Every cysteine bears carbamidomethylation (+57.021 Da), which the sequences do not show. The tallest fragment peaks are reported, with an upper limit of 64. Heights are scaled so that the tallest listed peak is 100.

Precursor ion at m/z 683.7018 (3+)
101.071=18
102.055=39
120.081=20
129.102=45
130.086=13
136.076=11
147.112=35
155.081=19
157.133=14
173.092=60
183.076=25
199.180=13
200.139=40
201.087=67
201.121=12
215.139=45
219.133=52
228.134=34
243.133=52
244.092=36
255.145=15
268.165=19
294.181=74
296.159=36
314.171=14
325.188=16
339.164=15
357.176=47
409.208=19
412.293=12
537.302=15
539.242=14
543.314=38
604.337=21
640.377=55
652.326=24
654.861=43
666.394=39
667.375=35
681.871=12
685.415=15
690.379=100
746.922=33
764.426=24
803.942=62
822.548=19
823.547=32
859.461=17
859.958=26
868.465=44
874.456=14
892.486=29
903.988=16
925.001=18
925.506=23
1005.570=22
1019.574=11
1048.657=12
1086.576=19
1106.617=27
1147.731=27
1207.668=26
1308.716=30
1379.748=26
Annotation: 101.071: Imm-Q, 102.055: a1, 120.081: Imm-F, 129.102: y1-18, 130.086: y1-17, 147.112: y1, 173.092: a2, 183.076: b2-18, 200.139: int NI-28, 201.087: b2, 215.139: int TL, 228.134: int NI, 243.133: int LE, 244.092: int EN, 294.181: y2, 296.159: b3-18, 314.171: b3, 339.164: int LEN-18, 357.176: int LEN, 409.208: y3, 537.302: y4, 539.242: b5-18, 604.337: y10^2+, 652.326: b6-18, 654.861: y11^2+, 681.871: y12-17^2+, 690.379: y12^2+, 746.922: y13^2+, 764.426: y6, 803.942: y14^2+, 859.461: y15-18^2+, 859.958: y15-17^2+, 868.465: y15^2+, 892.486: y7, 925.001: y16^2+, 925.506: y16^2+ iso1, 1005.570: y8, 1106.617: y9, 1207.668: y10, 1308.716: y11, 1379.748: y12
Call: EALENIATTTLQNIKDFK
Estimated probability: 99%
Chemical formula: C90H149N23O31
Monoisotopic mass: 2048.0790 Da
Mass error: +2.2 ppm
Share of listed intensity explained: 73%
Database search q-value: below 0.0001

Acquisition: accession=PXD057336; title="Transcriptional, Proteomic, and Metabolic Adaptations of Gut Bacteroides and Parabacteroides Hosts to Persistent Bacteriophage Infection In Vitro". The protein sample was treated with trypsin for digestion. Recorded with HCD fragmentation (instrument: Orbitrap Exploris 480).